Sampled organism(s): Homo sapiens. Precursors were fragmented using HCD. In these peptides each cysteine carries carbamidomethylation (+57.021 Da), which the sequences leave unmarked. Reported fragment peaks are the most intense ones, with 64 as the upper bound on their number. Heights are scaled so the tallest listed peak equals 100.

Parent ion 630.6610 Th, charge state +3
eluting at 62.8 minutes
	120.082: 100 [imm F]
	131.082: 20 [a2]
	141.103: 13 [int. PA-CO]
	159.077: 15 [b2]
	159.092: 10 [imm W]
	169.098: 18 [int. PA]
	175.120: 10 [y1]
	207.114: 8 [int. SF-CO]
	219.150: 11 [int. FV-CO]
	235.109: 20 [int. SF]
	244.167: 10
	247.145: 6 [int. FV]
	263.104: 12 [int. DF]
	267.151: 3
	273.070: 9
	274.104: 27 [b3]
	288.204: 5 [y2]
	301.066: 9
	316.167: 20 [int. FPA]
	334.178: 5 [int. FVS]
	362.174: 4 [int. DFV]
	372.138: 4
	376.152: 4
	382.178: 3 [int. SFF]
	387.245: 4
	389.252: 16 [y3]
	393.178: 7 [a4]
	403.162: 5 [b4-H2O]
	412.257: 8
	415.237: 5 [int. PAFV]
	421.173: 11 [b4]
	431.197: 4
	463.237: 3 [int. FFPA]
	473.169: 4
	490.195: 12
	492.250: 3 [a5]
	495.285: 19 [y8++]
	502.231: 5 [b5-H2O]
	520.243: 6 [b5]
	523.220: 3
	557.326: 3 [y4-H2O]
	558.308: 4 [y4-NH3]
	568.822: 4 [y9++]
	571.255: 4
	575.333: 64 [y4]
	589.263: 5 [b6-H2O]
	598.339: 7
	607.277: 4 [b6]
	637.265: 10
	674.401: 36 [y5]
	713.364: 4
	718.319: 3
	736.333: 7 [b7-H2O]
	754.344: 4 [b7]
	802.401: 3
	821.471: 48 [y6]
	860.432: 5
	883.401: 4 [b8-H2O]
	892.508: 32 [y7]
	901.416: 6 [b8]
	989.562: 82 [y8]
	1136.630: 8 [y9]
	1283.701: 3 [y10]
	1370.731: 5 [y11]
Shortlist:
#1 SADFVSFFPAFVWTLR, 0.99
Molecular formula: C94H128N20O22; Calculated mass: 1888.9512 Da; Precursor mass error: +5.3 ppm; Bond coverage: 14 of 15; Measured neutral mass: 1888.961 Da